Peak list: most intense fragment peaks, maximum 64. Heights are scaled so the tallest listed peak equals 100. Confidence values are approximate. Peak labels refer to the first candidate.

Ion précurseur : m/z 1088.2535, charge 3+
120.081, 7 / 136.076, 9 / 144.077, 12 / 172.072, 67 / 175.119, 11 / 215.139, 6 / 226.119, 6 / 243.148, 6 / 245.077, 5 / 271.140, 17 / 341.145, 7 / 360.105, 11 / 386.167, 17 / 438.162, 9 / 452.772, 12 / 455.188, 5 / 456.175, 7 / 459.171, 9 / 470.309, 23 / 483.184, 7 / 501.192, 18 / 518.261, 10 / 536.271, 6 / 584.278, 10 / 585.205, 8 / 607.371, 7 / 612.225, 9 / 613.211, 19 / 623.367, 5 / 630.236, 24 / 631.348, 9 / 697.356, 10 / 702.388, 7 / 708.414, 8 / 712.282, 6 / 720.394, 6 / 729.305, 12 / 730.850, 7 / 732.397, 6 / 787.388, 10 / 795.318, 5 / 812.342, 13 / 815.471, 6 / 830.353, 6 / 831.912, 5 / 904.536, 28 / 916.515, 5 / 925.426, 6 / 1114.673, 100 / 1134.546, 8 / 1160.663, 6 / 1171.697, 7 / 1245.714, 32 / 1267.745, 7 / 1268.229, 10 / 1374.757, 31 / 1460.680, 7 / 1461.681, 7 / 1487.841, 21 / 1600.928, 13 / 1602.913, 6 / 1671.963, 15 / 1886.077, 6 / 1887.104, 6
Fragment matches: Y immonium at 136.076; a2 at 144.077; b2 at 172.072; y1 at 175.119; internal TL at 215.139; a3 at 243.148; internal DE at 245.077; b3 at 271.140; internal DDE at 360.105; b4 at 386.167; y8++ at 452.772; internal VDDE at 459.171; y4 at 470.309; b5-H2O at 483.184; b5 at 501.192; y5 at 607.371; b6-H2O at 612.225; b6 at 630.236; y6 at 708.414; b7 at 729.305; b8-H2O at 812.342; b8 at 830.353; y8 at 904.536; b9-H2O at 925.426; y10 at 1114.673; y21++ at 1160.663; y11 at 1245.714; y12 at 1374.757; b14-H2O at 1460.680; b14-H2O isotope at 1461.681; y13 at 1487.841; y14 at 1600.928; y15 at 1671.963; y17 at 1886.077
Candidate sequences:
1) [+57.0215]-GGVDDEVTLSAYITIALLEMPLPVTHPVVR, probability 70%
2) none of these, probability 30%

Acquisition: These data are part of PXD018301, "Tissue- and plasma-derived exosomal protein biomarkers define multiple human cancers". Species in the dataset: Homo sapiens and Mus musculus. Conditions of this sample: strain: 4T1 (breast cancer cell line); material: exosomes from cell culture supernatant; extract: sequential ultracentrifugation, tryptic digest. Protease: trypsin. Fragmentation mode: HCD.